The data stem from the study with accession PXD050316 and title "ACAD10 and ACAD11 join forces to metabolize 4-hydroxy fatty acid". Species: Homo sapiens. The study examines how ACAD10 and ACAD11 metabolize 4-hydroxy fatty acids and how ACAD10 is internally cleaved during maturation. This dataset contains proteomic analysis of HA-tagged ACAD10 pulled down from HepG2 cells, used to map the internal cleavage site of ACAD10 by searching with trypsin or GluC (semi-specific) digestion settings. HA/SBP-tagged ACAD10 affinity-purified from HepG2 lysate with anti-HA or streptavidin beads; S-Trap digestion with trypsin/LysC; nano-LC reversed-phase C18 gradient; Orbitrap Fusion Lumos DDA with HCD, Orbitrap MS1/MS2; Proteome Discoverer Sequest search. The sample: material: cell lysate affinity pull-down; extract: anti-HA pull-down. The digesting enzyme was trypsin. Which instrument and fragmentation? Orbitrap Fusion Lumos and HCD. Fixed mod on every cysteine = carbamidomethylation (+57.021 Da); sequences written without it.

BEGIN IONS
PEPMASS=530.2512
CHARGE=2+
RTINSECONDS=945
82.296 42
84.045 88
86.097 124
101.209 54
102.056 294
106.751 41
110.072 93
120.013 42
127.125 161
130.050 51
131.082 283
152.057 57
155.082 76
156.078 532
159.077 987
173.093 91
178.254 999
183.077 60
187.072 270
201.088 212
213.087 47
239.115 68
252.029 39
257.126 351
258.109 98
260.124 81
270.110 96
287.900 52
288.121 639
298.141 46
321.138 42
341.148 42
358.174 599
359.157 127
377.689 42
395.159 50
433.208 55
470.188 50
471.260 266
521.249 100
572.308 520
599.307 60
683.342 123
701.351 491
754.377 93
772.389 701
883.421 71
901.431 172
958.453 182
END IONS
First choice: TGEAETITTH (almost certain, 99%)
Theoretical neutral mass: 1058.4880 Da
Precursor error: -0.2 ppm
Share of listed intensity explained: 81%
Cleavages seen: 9 of 9
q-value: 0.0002
Precursor neutral mass: 1058.488 Da
Termini: one end was not made by the enzyme
Stretches of unproven order: none
Interpreted peaks: 84.045 -> imm(E-18) | 86.097 -> imm(L/I) | 102.056 -> imm(E) | 110.072 -> imm(H) | 131.082 -> a2 | 156.078 -> y1 | 159.077 -> b2 | 173.093 -> int(EA-28) | 183.077 -> int(EA-18) | 187.072 -> int(GE) | 201.088 -> int(EA) | 239.115 -> y2-18 | 257.126 -> y2 | 258.109 -> int(GEA) | 260.124 -> a3 | 270.110 -> b3-18 | 288.121 -> b3 | 341.148 -> b4-18 | 358.174 -> y3 | 359.157 -> b4 | 377.689 -> y7-18(2+) | 470.188 -> b5-18 | 471.260 -> y4 | 521.249 -> precursor-18(2+) | 572.308 -> y5 | 683.342 -> y6-18 | 701.351 -> y6 | 754.377 -> y7-18 | 772.389 -> y7 | 883.421 -> y8-18 | 901.431 -> y8 | 958.453 -> y9